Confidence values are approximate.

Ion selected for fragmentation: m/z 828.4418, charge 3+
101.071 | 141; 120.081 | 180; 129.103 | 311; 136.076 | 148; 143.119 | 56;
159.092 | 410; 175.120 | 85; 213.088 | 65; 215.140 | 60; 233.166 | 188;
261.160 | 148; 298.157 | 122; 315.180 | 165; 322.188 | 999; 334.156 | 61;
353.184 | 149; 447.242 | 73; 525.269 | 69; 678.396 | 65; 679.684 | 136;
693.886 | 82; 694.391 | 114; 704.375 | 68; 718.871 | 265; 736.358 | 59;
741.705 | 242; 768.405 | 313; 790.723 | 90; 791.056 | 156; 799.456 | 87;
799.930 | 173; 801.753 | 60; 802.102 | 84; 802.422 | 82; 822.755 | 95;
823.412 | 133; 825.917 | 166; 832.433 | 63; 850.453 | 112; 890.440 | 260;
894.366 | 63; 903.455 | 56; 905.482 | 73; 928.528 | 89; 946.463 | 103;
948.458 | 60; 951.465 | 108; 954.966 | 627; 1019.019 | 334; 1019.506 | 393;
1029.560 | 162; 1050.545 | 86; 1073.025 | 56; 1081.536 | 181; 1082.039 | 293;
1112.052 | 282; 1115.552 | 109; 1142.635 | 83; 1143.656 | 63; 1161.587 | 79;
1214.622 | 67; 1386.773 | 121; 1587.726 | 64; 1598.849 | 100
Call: ELQATLQTPDPFLTETSTHLLK
Confidence: 90%
PTMs: none | Elemental formula: C111H179N27O37 | Theoretical neutral mass: 2482.2955 Da | Error: +3.2 ppm | Intensity explained: 20% | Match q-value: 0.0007
Assigned peaks:
101.071 | 141 = imm Q; 120.081 | 180 = imm F; 129.103 | 311 = y(1)-H2O; 136.076 | 148 = ?; 143.119 | 56 = ?;
159.092 | 410 = ?; 175.120 | 85 = ?; 213.088 | 65 = ?; 215.140 | 60 = a(2); 233.166 | 188 = ?;
261.160 | 148 = ?; 298.157 | 122 = ?; 315.180 | 165 = ?; 322.188 | 999 = ?; 334.156 | 61 = ?;
353.184 | 149 = b(3)-H2O; 447.242 | 73 = ?; 525.269 | 69 = b(5)-H2O; 678.396 | 65 = ?; 679.684 | 136 = ?;
693.886 | 82 = y(12)++; 694.391 | 114 = y(12)++ M+1; 704.375 | 68 = ?; 718.871 | 265 = ?; 736.358 | 59 = ?;
741.705 | 242 = ?; 768.405 | 313 = ?; 790.723 | 90 = ?; 791.056 | 156 = ?; 799.456 | 87 = ?;
799.930 | 173 = y(14)++; 801.753 | 60 = ?; 802.102 | 84 = ?; 802.422 | 82 = ?; 822.755 | 95 = parent-NH3+++;
823.412 | 133 = ?; 825.917 | 166 = ?; 832.433 | 63 = ?; 850.453 | 112 = y(15)++; 890.440 | 260 = ?;
894.366 | 63 = ?; 903.455 | 56 = ?; 905.482 | 73 = y(16)-H2O++; 928.528 | 89 = ?; 946.463 | 103 = ?;
948.458 | 60 = ?; 951.465 | 108 = ?; 954.966 | 627 = ?; 1019.019 | 334 = ?; 1019.506 | 393 = ?;
1029.560 | 162 = y(9); 1050.545 | 86 = ?; 1073.025 | 56 = ?; 1081.536 | 181 = ?; 1082.039 | 293 = ?;
1112.052 | 282 = ?; 1115.552 | 109 = ?; 1142.635 | 83 = y(10); 1143.656 | 63 = ?; 1161.587 | 79 = ?;
1214.622 | 67 = ?; 1386.773 | 121 = y(12); 1587.726 | 64 = ?; 1598.849 | 100 = y(14)

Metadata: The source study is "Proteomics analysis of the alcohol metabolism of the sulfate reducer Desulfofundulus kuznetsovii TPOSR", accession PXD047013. This one is from Desulfofundulus sp. TPOSR. Conditions of this sample: strain: TPOSR (DSM 110707); genome: GCF_011393055.1; material: cells; treatment: lactate (20 mM) as electron donor; time: mid-exponential phase. Proteins were subjected to digestion with trypsin. Run on Orbitrap Exploris 480, fragmented with HCD.